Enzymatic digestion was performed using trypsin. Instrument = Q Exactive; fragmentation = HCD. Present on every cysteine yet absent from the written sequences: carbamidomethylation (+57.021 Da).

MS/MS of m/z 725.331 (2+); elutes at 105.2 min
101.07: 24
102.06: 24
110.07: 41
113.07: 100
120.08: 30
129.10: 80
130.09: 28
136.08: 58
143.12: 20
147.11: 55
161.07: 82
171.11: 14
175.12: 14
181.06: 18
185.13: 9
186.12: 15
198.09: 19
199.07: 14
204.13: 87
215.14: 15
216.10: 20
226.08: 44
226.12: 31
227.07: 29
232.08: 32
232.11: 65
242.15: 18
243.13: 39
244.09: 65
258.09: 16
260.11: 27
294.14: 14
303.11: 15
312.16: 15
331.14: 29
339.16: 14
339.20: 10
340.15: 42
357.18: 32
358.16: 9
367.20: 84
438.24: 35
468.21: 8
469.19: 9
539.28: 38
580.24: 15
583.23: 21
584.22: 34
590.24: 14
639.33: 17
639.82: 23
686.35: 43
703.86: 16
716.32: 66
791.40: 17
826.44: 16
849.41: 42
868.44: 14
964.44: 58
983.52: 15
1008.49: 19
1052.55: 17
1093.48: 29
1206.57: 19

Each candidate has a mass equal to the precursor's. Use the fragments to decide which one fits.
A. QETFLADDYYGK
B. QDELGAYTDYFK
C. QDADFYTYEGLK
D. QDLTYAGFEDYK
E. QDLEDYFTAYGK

E
Matched b and y ion counts: 3 for A, 4 for B, 3 for C, 5 for D and 12 for E.

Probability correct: 99%
Peak assignments: y2 204.13, y3 367.20, y1-H2O 129.10, precursor-H2O++ 716.32, b2 244.09, y8 964.44, imm(Y) 136.08, y1 147.11, b2-H2O 226.08, y6 686.35, b3-NH3 340.15, y7 849.41, int(LE) 243.13, y5 539.28, y4 438.24, b5-NH3 584.22, b3 357.18, imm(F) 120.08, b2-NH3 227.07, y9 1093.48, y1-NH3 130.09, imm(E) 102.06, a1 101.07, b5-H2O 583.23, a2 216.10, y10 1206.57, int(LE-CO) 215.14, y2-H2O 186.12, b3-H2O 339.16, b4-NH3 469.19, int(DLE) 358.16, b4-H2O 468.21